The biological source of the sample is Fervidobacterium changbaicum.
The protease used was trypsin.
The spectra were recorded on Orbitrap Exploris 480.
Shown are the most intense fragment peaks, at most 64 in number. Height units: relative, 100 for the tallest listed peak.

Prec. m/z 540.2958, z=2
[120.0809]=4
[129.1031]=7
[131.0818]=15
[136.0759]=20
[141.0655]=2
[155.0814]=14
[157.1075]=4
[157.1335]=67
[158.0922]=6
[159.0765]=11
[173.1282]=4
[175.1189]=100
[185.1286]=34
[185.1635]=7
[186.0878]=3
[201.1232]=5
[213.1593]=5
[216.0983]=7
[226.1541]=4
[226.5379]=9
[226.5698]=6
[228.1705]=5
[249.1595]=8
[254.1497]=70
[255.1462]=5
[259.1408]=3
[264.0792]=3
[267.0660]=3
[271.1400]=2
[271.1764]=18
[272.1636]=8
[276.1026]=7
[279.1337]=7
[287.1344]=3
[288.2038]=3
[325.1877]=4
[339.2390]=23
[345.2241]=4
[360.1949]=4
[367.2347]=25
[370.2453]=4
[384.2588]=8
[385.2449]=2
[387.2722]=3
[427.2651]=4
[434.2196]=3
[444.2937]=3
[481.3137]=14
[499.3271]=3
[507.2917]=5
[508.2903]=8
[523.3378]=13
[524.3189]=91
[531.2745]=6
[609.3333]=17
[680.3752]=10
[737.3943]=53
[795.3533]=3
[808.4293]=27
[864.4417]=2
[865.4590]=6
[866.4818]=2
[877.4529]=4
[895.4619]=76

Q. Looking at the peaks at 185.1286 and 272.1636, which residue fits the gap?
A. The gap is 87.0350, which matches serine (S), residue mass 87.0320.

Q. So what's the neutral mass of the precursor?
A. Evaluating 2 × (m/z − 1.00728) gives 1078.577 Da.

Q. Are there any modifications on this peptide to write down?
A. No, there is none to report.

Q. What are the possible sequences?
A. ALSAGATYVAR (0.99)

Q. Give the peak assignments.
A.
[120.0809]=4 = unknown
[129.1031]=7 = unknown
[131.0818]=15 = SA-CO internal
[136.0759]=20 = immonium Y
[141.0655]=2 = SA-H2O internal
[155.0814]=14 = unknown
[157.1075]=4 = y(1)-H2O
[157.1335]=67 = a(2)
[158.0922]=6 = y(1)-NH3
[159.0765]=11 = SA internal
[173.1282]=4 = LS-CO internal
[175.1189]=100 = y(1)
[185.1286]=34 = b(2)
[185.1635]=7 = unknown
[186.0878]=3 = unknown
[201.1232]=5 = LS internal
[213.1593]=5 = unknown
[216.0983]=7 = SAG internal
[226.1541]=4 = unknown
[226.5379]=9 = unknown
[226.5698]=6 = unknown
[228.1705]=5 = unknown
[249.1595]=8 = unknown
[254.1497]=70 = b(3)-H2O
[255.1462]=5 = unknown
[259.1408]=3 = unknown
[264.0792]=3 = unknown
[267.0660]=3 = unknown
[271.1400]=2 = unknown
[271.1764]=18 = unknown
[272.1636]=8 = b(3)
[276.1026]=7 = unknown
[279.1337]=7 = unknown
[287.1344]=3 = SAGA internal
[288.2038]=3 = unknown
[325.1877]=4 = b(4)-H2O
[339.2390]=23 = unknown
[345.2241]=4 = y(3)
[360.1949]=4 = y(7)-H2O++
[367.2347]=25 = unknown
[370.2453]=4 = unknown
[384.2588]=8 = unknown
[385.2449]=2 = unknown
[387.2722]=3 = unknown
[427.2651]=4 = unknown
[434.2196]=3 = unknown
[444.2937]=3 = unknown
[481.3137]=14 = unknown
[499.3271]=3 = unknown
[507.2917]=5 = unknown
[508.2903]=8 = y(4)
[523.3378]=13 = unknown
[524.3189]=91 = unknown
[531.2745]=6 = unknown
[609.3333]=17 = y(5)
[680.3752]=10 = y(6)
[737.3943]=53 = y(7)
[795.3533]=3 = unknown
[808.4293]=27 = y(8)
[864.4417]=2 = unknown
[865.4590]=6 = unknown
[866.4818]=2 = unknown
[877.4529]=4 = y(9)-H2O
[895.4619]=76 = y(9)

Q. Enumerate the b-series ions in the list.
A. b2 and b3.

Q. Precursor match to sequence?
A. Theory gives m/z 540.2958; the error is then -0.1 ppm.

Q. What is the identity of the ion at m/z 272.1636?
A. The ion b(3) gives the peak at m/z 272.1636; it corresponds to the first 3 residues (ALS), charge 1+.